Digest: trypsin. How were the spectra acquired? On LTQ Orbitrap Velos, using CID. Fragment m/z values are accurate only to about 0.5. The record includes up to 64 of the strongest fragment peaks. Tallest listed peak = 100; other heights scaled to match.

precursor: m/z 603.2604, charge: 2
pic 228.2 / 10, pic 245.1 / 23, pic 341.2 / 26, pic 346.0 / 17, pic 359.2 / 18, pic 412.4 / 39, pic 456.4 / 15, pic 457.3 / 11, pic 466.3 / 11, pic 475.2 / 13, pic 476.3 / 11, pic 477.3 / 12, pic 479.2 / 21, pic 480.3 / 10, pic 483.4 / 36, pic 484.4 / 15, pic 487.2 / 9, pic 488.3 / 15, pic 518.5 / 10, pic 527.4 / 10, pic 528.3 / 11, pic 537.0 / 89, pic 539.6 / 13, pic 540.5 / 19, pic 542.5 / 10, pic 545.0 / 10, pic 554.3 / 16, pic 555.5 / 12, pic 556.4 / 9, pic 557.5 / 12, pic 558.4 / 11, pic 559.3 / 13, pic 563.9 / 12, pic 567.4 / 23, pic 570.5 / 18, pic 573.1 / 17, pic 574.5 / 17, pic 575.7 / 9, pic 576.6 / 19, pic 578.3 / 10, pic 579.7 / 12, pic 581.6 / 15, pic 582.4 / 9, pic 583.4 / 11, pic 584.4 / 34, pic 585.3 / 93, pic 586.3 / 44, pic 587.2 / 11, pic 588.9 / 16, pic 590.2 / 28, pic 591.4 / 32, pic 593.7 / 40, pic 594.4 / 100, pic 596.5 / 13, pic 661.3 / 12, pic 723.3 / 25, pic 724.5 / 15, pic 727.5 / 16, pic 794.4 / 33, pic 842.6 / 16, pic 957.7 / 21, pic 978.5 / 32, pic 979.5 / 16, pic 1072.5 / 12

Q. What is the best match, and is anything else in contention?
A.
* VKLAADEDDDD, 99%

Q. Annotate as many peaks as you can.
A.
228.2	b2
341.2	b3
412.4	b4
479.2	y4
483.4	b5
484.4	b5 M+1
537.0	b10++
570.5	a6
590.2	y5-H2O
594.4	precursor-H2O++
723.3	y6
724.5	y6 M+1
727.5	b7
794.4	y7
842.6	b8
957.7	b9
978.5	y9
979.5	y9 M+1
1072.5	b10

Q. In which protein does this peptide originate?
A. Nucleophosmin (NPM1, P06748), residues 156 to 166.

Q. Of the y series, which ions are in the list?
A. y4, y6, y7 and y9.

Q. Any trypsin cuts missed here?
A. Yes: after K2 (1 in all).

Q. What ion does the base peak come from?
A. The peak at m/z 594.4 is assigned to precursor-H2O++, which represents the whole peptide after loss of water.